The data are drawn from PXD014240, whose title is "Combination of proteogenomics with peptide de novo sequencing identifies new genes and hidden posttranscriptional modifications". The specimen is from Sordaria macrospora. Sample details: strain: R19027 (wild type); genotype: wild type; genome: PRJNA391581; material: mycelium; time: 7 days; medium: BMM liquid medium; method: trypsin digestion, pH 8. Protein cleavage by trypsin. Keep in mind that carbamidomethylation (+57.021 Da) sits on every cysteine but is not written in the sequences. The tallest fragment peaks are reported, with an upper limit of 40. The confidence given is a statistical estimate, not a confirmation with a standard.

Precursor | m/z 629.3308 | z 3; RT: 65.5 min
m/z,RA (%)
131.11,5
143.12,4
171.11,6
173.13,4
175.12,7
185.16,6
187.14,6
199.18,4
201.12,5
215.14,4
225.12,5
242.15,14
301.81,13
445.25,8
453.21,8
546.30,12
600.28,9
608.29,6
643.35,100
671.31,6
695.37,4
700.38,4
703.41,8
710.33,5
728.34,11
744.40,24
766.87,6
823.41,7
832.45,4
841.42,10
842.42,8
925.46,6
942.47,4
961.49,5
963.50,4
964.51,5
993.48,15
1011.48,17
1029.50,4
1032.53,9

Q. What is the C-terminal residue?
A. R (arginine).

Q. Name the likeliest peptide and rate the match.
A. DSLHFAGLTSLTPTGVNR
Certainty: confident, 99%
Not ruled out: none found

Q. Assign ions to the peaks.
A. y1 (175.12), y4 (445.25), y5 (546.30), y6 (643.35), y7 (744.40), b4 (453.21), b5 (600.28), b6 (671.31), b7 (728.34), b8 (841.42), b9 (942.47), b10 (1029.50), b7-H2O (710.33), b8-H2O (823.41), GL-CO internal (143.12), GL internal (171.11), SL-CO internal (173.13), LT-CO internal (187.14), SL internal (201.12), LT internal (215.14), AGL internal (242.15)

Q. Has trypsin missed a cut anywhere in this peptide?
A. No, none.